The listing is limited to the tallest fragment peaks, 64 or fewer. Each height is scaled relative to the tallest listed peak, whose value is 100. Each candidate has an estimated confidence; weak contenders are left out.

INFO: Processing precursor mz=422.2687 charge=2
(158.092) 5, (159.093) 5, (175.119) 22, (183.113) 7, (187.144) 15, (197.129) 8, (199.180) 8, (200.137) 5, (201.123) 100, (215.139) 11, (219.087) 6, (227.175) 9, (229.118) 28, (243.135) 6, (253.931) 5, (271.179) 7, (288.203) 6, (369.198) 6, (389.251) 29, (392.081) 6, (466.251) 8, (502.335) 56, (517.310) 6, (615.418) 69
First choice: DLLLTIR (99%)
Modified residues: none; Elemental formula: C38H70N10O11; Monoisotopic mass: 842.5226 Da; Intensity explained: 86%; Backbone bonds with an ion: 5 of 6; From protein: Spermatogenesis-associated protein 20-like TRX domain-containing protein (aq_2146, O67902); Protein's organism: Aquifex aeolicus
Assignments: y_1 = 175.119, y_2 = 288.203, y_3 = 389.251, y_4 = 502.335, y_5 = 615.418, b_2 = 229.118, y_1-NH3 = 158.092, y_2-NH3 = 271.179, a_2 = 201.123, int(LT-CO) = 187.144, int(LT-H2O) = 197.129, int(LL-CO) = 199.180, int(LT) = 215.139, int(LL) = 227.175

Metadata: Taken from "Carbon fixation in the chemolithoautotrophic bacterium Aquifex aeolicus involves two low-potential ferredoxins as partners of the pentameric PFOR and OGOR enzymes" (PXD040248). The sample was sourced from Aquifex aeolicus. Enzymatic digestion was performed using trypsin. The mass spectrometer used was Q Exactive, with HCD as the fragmentation method.